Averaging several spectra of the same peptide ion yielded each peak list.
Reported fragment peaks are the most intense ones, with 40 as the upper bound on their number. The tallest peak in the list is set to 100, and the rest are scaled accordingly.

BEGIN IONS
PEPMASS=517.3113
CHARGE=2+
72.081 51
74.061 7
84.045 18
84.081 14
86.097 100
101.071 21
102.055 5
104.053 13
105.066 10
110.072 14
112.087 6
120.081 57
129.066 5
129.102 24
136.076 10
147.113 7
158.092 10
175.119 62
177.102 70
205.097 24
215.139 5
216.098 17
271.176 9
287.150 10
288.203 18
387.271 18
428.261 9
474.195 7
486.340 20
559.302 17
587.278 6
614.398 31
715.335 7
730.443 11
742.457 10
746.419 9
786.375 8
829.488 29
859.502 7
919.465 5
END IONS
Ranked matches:
  FRELTVLR, 0.99
Modifications: none | Formula: C47H80N14O12 | Calculated monoisotopic mass: 1032.6080 Da | Bond coverage: 4 of 7 | Protein: NADPH-dependent ferric-chelate reductase (yqjH, Q46871) | Protein positions: 17-24 | Organism: Escherichia coli
Peaks accounted for: 86.097 -> immonium L/I, 175.119 -> y1, 120.081 -> immonium F, 72.081 -> immonium V, 84.045 -> immonium E-H2O, 387.271 -> y3, 288.203 -> y2, 730.443 -> y6, 158.092 -> y1-NH3, 287.150 -> b2-NH3, 746.419 -> b6, 271.176 -> y2-NH3, 859.502 -> b7, 74.061 -> immonium T, 112.087 -> immonium R-NH3, 215.139 -> internal LT, 102.055 -> immonium E

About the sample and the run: The sample was taken from Escherichia coli. MS2 fragmentation method: HCD.